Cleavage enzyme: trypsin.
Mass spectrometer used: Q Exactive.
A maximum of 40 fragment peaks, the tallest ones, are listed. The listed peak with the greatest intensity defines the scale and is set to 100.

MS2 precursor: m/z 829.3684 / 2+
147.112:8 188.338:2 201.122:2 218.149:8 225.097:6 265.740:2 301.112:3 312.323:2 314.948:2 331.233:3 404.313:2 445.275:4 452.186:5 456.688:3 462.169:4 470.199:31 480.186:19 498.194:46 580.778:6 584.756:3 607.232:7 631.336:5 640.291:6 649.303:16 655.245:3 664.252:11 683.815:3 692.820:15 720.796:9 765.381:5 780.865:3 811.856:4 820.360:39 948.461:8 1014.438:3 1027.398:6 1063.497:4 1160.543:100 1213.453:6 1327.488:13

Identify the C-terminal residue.
K (lysine).

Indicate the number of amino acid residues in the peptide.
Peptide length = 16 residues.

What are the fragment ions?
y11 1160.543, b5 498.194, parent-H2O++ 820.360, a5 470.199, b5-H2O 480.186, y12++ 649.303, y13++ 692.820, b13 1327.488, b13++ 664.252, b14++ 720.796, y2 218.149, y1 147.112, y9 948.461, b12++ 607.232, y12-H2O++ 640.291, b10 1027.398, b12 1213.453, y11++ 580.778, int SH 225.097, y6 631.336, y10 1063.497, y4 445.275, y13-H2O++ 683.815, b13-H2O++ 655.245, y3 331.233, int GEN 301.112, y2-NH3 201.122

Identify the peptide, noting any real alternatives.
GSESHPDTSEGENLAK (prob. 99%)

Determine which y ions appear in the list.
y1, y2, y3, y4, y6, y9, y10, y11, y12 and y13.